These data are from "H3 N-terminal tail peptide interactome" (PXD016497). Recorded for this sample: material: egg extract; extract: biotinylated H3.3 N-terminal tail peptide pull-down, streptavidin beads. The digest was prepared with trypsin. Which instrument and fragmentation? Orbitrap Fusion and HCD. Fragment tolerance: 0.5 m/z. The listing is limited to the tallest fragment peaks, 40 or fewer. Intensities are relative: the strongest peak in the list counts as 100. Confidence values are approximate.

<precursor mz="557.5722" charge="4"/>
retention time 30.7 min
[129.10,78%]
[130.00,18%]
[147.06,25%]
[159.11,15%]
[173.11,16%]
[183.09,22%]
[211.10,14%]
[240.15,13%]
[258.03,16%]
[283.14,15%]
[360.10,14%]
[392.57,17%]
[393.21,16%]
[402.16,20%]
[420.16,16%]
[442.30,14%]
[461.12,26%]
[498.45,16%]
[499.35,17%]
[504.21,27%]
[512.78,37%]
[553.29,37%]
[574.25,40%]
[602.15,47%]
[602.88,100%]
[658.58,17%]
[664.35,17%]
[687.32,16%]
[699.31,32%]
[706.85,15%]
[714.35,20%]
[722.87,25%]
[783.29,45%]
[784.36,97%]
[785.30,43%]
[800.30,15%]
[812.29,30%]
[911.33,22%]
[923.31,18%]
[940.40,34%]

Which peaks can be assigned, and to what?
- 360.10: y(3)
- 461.12: y(4)
- 574.25: y(5)
- 687.32: y(6)
- 784.36: y(7)
- 602.15: y(11)++
- 402.16: y(11)+++
- 658.58: y(12)++
- 783.29: b(7)
- 911.33: b(8)
- 512.78: b(9)++
- 183.09: b(2)-H2O
- 173.11: a(2)
- 722.87: y(13)++ or b(13)++
- 785.30: y(7) 13C

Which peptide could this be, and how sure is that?
SIRPVTEKLPANHPLLTGQR
Certainty: near certain
Lower-ranked matches: none close

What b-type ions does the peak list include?
b7, b8 and b9.